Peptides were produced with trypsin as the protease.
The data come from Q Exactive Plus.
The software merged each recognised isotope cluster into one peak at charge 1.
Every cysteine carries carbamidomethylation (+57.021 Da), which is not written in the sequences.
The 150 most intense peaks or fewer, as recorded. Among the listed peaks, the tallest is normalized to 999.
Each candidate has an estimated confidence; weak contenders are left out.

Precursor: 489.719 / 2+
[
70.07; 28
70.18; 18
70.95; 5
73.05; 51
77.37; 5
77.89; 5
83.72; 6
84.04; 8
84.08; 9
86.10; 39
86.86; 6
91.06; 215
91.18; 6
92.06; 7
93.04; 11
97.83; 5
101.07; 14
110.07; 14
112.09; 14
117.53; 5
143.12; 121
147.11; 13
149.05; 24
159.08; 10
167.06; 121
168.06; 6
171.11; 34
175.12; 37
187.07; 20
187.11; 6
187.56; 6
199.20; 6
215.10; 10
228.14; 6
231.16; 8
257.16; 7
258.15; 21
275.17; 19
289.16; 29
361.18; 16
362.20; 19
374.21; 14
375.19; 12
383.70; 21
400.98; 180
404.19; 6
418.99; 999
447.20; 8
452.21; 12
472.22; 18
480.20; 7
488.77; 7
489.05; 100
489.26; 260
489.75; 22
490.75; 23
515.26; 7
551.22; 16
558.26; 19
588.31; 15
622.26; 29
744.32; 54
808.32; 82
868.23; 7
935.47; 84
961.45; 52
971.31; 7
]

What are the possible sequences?
GIGEAM[Oxidation]DNR - 99%

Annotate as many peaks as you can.
143.12 = a2 | 808.32 = y7 | 744.32 = y7-CH4SO | 86.10 = immonium L/I | 175.12 = y1 | 171.11 = b2 | 622.26 = y5 | 289.16 = y2 | 558.26 = y5-CH4SO | 551.22 = y4 | 112.09 = immonium R-NH3 | 84.04 = immonium E-H2O | 228.14 = b3 | 404.19 = y3

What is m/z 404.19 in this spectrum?
The peak at m/z 404.19 comes from y3, that is, the last 3 residues (DNR), charge 1+.